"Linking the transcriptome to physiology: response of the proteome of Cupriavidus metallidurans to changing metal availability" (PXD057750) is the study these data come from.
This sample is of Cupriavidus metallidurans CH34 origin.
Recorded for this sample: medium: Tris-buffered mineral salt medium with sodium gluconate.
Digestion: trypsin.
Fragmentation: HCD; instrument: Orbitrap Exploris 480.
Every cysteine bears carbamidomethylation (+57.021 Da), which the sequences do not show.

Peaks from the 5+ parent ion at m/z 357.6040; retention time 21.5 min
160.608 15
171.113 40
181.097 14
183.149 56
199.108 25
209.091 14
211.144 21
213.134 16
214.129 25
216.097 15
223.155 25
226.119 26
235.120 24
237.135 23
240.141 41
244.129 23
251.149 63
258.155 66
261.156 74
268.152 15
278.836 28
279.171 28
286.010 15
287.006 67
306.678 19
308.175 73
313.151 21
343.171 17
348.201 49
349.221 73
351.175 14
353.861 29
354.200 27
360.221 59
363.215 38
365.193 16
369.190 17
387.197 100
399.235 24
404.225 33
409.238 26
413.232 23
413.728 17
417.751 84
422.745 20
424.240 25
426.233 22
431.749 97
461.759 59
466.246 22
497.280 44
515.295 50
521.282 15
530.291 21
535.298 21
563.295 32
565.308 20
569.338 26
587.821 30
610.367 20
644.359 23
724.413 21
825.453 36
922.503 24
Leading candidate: RTEKPLHPTNLHVNK [0.99]
Calculated mass: 1782.9853 Da; Precursor mass error: -0.9 ppm; Source protein: Ferritin-like domain-containing protein (Rmet_0077, Q1LSB3); Organism: Cupriavidus metallidurans
Marked peaks: y(2) (261.156); y(3) (360.221); y(4) (497.280); y(5) (610.367); y(6) (724.413); y(7) (825.453); y(7)^2+ (413.232); y(8) (922.503); y(8)^2+ (461.759); y(8)^3+ (308.175); y(9)^2+ (530.291); y(9)^3+ (353.861); b(2) (258.155); b(3) (387.197); b(4) (515.295); b(5)^2+ (306.678); b(6)^2+ (363.215); b(7)^2+ (431.749); b(9)^3+ (354.200); b(10)^2+ (587.821); b(11)^2+ (644.359); y(2)-17 (244.129); y(7)-18^2+ (404.225); y(9)-18^2+ (521.282); b(2)-18 (240.141); b(3)-18 (369.190); b(7)-18^2+ (422.745); int. PT-28 (171.113); int. PT-18 (181.097); int. PL-28 (183.149); int. PT (199.108); int. PL (211.144); int. TN (216.097); int. LH-28 (223.155); int. HP (235.120); int. HV (237.135); int. LH (251.149); int. PTN (313.151); int. PLH (348.201); int. HVN (351.175); int. NLH (365.193); int. PTNL (426.233); int. PTNLH (563.295)